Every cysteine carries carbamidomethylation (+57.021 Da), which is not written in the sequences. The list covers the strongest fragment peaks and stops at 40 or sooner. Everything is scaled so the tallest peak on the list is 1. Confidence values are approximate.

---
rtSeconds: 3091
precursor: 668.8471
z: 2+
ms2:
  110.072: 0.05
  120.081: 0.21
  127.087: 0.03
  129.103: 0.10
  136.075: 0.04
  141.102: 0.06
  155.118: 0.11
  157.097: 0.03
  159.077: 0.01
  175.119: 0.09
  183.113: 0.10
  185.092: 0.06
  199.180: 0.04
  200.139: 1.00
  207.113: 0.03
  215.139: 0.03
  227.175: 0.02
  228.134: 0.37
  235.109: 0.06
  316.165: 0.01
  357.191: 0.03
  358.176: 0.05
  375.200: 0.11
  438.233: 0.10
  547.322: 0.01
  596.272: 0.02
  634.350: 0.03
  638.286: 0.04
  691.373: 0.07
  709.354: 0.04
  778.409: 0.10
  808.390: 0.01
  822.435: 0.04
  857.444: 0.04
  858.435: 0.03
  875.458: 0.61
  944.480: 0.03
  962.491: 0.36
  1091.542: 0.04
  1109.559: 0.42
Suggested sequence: NIFSPSGSATLSR - 0.99
Chemical formula: C57H93N17O20
Precursor mass error: +1.0 ppm
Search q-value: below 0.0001
From protein: Myosin motor domain-containing protein (DPMN_000729, A0A9D4MHX9)
Location: 1025-1037
Order not shown by the fragments: N1-I2, A9-S12
Marked peaks: 120.081 -> immonium F | 157.097 -> internal SP-CO | 159.077 -> internal SA | 175.119 -> y1 | 185.092 -> internal SP | 200.139 -> a2 | 207.113 -> internal FS-CO | 215.139 -> internal TL | 228.134 -> b2 | 235.109 -> internal FS | 357.191 -> b3-H2O | 358.176 -> b3-NH3 | 375.200 -> b3 | 438.233 -> y9++ | 547.322 -> y5 | 634.350 -> y6 | 691.373 -> y7 | 778.409 -> y8 | 857.444 -> y9-H2O | 858.435 -> y9-NH3 | 875.458 -> y9 | 944.480 -> y10-H2O | 962.491 -> y10 | 1091.542 -> y11-H2O | 1109.559 -> y11

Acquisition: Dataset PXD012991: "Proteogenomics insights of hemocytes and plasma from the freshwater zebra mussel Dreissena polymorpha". The material is from Dreissena polymorpha. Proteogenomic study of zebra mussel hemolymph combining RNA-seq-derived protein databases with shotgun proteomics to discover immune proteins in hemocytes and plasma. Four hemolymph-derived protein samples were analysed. Enzyme: trypsin. Spectra were acquired on Q Exactive.